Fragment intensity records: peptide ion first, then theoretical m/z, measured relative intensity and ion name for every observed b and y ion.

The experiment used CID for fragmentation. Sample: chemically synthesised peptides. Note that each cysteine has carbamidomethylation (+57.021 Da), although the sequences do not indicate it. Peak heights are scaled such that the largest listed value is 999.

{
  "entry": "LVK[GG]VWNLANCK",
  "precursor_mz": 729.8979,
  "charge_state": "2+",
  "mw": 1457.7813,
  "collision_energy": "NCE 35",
  "data": [[307.143, 70, "y2"], [370.726, 10, "b5(2+)"], [421.186, 180, "y3"], [455.298, 360, "b3"], [492.223, 200, "y4"], [554.366, 240, "b4"], [576.830, 10, "b9(2+)"], [605.308, 150, "y5"], [623.822, 999, "y9(2+)"], [656.845, 20, "b10(2+)"], [673.356, 190, "y10(2+)"], [719.350, 230, "y6"], [740.445, 70, "b5"], [854.488, 60, "b6"], [905.430, 869, "y7"], [967.572, 90, "b7"], [1004.498, 629, "y8"], [1038.609, 120, "b8"], [1152.652, 50, "b9"], [1246.636, 90, "y9"], [1312.683, 20, "b10"]]
}

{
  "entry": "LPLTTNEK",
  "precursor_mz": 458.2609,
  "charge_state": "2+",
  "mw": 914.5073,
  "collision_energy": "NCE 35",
  "data": [[211.144, 90, "b2"], [324.228, 30, "b3"], [353.193, 30, "y6(2+)"], [401.719, 999, "y7(2+)"], [425.276, 10, "b4"], [491.246, 50, "y4"], [592.294, 160, "y5"], [705.378, 290, "y6"], [769.409, 10, "b7"], [802.430, 120, "y7"]]
}

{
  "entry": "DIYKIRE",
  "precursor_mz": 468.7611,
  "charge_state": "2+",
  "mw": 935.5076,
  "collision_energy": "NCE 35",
  "data": [[148.060, 20, "y1"], [229.118, 170, "b2"], [273.174, 30, "y4(2+)"], [304.162, 130, "y2"], [354.706, 999, "y5(2+)"], [392.182, 40, "b3"], [395.235, 310, "b6(2+)"], [411.248, 599, "y6(2+)"], [417.246, 579, "y3"], [520.277, 10, "b4"], [545.341, 569, "y4"], [633.361, 30, "b5"], [708.404, 909, "y5"], [789.462, 10, "b6"]]
}

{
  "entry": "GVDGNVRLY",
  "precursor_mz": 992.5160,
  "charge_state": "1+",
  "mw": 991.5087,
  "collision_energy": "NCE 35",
  "data": [[550.335, 10, "y4"], [698.358, 110, "b7"], [721.399, 999, "y6"], [811.442, 50, "b8"], [836.426, 20, "y7"]]
}

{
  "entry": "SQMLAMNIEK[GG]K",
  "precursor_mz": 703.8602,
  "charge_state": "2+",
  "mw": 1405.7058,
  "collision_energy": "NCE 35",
  "data": [[216.098, 210, "b2"], [347.138, 310, "b3"], [373.214, 30, "y5(2+)"], [389.251, 260, "y2"], [438.734, 10, "y6(2+)"], [460.222, 150, "b4"], [474.253, 40, "y7(2+)"], [518.293, 230, "y3"], [530.795, 20, "y8(2+)"], [531.260, 210, "b5"], [596.315, 360, "y9(2+)"], [630.807, 20, "b10(2+)"], [631.377, 160, "y4"], [660.344, 30, "y10(2+)"], [662.300, 130, "b6"], [745.420, 490, "y5"], [776.343, 40, "b7"], [876.461, 779, "y6"], [889.427, 120, "b8"], [947.498, 999, "y7"], [1018.470, 90, "b9"], [1060.582, 400, "y8"], [1191.622, 340, "y9"], [1260.608, 180, "b10"]]
}

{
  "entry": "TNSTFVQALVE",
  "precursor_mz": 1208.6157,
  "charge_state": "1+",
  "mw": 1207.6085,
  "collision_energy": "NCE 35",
  "data": [[559.309, 50, "y5"], [650.314, 20, "b6"], [658.377, 60, "y6"], [778.373, 50, "b7"], [805.445, 20, "y7"], [849.410, 120, "b8"], [962.494, 380, "b9"], [993.525, 10, "y9"], [1061.563, 999, "b10"]]
}

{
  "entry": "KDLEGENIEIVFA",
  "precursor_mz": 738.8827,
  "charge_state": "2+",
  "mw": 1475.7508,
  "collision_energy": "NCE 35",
  "data": [[237.123, 180, "y2"], [244.129, 20, "b2"], [336.192, 70, "y3"], [336.664, 10, "b6(2+)"], [357.213, 30, "b3"], [449.276, 20, "y4"], [450.227, 20, "b8(2+)"], [486.256, 50, "b4"], [514.748, 30, "b9(2+)"], [543.277, 60, "b5"], [571.290, 360, "b10(2+)"], [578.318, 50, "y5"], [620.825, 999, "b11(2+)"], [672.320, 160, "b6"], [691.403, 30, "y6"], [694.359, 849, "b12(2+)"], [786.363, 30, "b7"], [805.445, 30, "y7"], [899.447, 110, "b8"], [934.488, 30, "y8"], [991.509, 30, "y9"], [1028.490, 120, "b9"], [1120.552, 10, "y10"], [1141.573, 410, "b10"], [1233.636, 20, "y11"], [1240.642, 839, "b11"]]
}